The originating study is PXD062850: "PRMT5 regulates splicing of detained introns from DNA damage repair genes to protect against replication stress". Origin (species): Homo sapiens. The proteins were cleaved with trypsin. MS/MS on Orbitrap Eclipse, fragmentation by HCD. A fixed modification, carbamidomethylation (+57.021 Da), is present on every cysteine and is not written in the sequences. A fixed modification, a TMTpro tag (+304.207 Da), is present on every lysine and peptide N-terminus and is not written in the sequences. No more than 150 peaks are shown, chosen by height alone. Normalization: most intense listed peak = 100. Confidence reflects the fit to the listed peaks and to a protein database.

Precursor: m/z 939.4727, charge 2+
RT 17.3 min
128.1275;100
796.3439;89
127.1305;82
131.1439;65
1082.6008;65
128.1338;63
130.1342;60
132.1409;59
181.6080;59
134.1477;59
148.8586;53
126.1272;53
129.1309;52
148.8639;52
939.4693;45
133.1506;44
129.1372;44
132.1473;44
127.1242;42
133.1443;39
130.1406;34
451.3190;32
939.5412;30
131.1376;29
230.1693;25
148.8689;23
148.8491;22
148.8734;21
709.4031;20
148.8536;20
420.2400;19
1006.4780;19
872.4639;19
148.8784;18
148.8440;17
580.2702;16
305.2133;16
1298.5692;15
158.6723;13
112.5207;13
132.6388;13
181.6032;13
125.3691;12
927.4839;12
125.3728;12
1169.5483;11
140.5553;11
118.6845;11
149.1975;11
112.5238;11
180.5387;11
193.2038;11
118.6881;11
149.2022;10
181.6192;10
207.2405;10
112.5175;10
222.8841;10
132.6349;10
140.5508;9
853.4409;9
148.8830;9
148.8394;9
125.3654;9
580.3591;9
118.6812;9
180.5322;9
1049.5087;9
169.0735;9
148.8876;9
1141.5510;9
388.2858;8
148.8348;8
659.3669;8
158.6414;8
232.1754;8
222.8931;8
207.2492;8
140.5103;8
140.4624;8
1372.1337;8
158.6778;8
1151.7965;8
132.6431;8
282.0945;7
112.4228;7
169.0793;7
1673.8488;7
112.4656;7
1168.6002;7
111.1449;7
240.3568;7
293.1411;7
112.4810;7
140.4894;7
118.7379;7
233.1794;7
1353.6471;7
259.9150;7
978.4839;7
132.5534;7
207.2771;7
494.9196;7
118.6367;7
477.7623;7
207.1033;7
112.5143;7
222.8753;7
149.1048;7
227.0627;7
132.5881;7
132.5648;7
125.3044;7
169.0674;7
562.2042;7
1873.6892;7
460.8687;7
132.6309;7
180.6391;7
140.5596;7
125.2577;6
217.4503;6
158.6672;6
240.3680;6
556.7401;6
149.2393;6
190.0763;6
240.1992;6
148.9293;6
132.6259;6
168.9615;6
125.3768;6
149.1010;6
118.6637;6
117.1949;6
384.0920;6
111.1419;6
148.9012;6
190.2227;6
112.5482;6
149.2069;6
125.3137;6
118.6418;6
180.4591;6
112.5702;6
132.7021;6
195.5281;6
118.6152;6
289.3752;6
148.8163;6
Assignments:
| m/z | ion |
|---|---|
| 126.1272 | tag reporter |
| 127.1242 | tag reporter |
| 127.1305 | tag reporter |
| 128.1275 | tag reporter |
| 128.1338 | tag reporter |
| 129.1309 | tag reporter |
| 129.1372 | tag reporter |
| 130.1342 | tag reporter |
| 130.1406 | tag reporter |
| 131.1376 | tag reporter |
| 131.1439 | tag reporter |
| 132.1409 | tag reporter |
| 132.1473 | tag reporter |
| 133.1443 | tag reporter |
| 133.1506 | tag reporter |
| 134.1477 | tag reporter |
| 305.2133 | tag ion |
| 420.2400 | b1 |
| 451.3190 | y1 |
| 580.2702 | b2 |
| 580.3591 | y2 |
| 709.4031 | y3 |
| 796.3439 | b4 |
| 872.4639 | y4 |
| 939.4693 | precursor^2+ |
| 978.4839 | a6 |
| 1006.4780 | b6 |
| 1082.6008 | y6 |
| 1141.5510 | a7 |
| 1169.5483 | b7 |
Rank 1: DCTDPLYEEK, 0.99
Chemical formula: C69[13C]14H130N14[15N]4O28S; Calculated monoisotopic mass: 1876.9374 Da; Precursor error: -3.5 ppm; Bonds covered: 7 of 9; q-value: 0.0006; Protein match: Thrombospondin type-1 domain-containing protein 7A (THSD7A, Q9UPZ6); Position in protein: 813-822; Neutral mass: 1876.931 Da